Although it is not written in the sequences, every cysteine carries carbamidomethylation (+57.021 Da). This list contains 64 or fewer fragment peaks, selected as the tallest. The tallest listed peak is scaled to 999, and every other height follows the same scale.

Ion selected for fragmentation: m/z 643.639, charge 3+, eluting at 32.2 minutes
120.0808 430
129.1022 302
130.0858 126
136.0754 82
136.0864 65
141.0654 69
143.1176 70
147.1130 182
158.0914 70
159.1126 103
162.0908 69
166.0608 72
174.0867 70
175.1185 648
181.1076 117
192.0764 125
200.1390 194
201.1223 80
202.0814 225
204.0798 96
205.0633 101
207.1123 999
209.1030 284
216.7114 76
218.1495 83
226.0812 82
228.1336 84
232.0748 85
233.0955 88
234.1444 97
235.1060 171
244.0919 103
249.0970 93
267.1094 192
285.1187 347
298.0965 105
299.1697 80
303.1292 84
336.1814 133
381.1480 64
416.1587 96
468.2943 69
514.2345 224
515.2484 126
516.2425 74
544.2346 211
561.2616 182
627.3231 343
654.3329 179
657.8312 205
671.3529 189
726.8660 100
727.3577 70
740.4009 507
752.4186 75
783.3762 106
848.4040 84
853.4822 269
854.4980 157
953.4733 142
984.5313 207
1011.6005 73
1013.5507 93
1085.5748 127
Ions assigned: 207.1123 (a2) | 175.1185 (y1) | 120.0808 (Imm-F) | 657.8312 (y11++) | 671.3529 (y5) | 654.3329 (y5-NH3) | 235.1060 (b2) | 953.4733 (y8-NH3) | 336.1814 (y5++) | 783.3762 (y6-NH3) | 158.0914 (y1-NH3) | 381.1480 (internal-NEH)
Best match: SFNEHCAIGIEPNRER [90%]
PTMs: only the fixed ones
Formula: C80H125N27O27S
Theoretical neutral mass: 1927.8959 Da
Matched intensity: 32%
Cleavages seen: 4 of 15
Protein match: Fumarate hydratase class II (fumC, B4EVY7)
Protein positions: 382-397
Species: Proteus mirabilis
Apparently also in the isolation window: NSTMIIISHDR [z=2] - 202.0814 (b2) | 303.1292 (b3) | 514.2345 (y4) | 740.4009 (y6) | 853.4822 (y7) | 984.5313 (y8) | 1085.5748 (y9)

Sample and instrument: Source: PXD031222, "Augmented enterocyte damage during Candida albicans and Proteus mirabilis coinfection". The study's record names Candida albicans and Proteus mirabilis HI4320. Sample conditions: strain: HI4320; medium: KBM cell culture medium; treatment: none (unconditioned medium); time: 5 h. Digestion of the proteins employed trypsin. Which instrument? Q Exactive HF.